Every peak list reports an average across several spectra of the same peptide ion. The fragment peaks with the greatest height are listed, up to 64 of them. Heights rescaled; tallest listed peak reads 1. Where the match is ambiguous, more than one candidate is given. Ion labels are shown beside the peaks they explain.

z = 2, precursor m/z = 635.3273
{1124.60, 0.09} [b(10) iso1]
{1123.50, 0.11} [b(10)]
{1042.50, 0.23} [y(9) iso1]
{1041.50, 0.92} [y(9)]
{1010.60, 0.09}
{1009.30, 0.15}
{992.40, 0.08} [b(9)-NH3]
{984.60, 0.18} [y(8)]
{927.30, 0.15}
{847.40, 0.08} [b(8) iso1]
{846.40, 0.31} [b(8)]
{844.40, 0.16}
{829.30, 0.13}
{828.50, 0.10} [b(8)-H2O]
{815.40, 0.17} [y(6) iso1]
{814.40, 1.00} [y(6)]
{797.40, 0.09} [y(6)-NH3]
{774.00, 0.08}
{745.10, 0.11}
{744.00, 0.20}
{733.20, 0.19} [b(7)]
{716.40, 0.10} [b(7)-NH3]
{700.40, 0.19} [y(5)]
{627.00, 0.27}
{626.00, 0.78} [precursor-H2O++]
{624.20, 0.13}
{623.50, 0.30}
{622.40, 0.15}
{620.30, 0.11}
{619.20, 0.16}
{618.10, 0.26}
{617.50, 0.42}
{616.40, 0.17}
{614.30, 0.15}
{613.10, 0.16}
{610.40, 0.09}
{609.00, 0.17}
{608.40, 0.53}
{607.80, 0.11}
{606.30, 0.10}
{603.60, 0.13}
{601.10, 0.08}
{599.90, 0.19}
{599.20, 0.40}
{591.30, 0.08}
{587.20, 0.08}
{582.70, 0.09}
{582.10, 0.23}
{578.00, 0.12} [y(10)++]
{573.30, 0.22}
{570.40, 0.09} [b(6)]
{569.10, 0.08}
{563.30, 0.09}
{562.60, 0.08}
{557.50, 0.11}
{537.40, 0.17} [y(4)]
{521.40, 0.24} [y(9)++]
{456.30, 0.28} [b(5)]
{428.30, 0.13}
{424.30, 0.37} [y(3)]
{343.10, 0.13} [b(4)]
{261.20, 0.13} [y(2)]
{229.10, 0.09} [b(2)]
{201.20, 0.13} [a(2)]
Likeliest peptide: DLGGINYLYNK
Probability: 99%
PTMs: none
Share of listed intensity explained: 50%
Cleavages seen: 10 of 10
Protein's organism: Schizosaccharomyces pombe

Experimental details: The material is from Schizosaccharomyces pombe. The spectra were recorded with CID fragmentation. Fragments were measured at unit resolution, so match them within 0.5 m/z.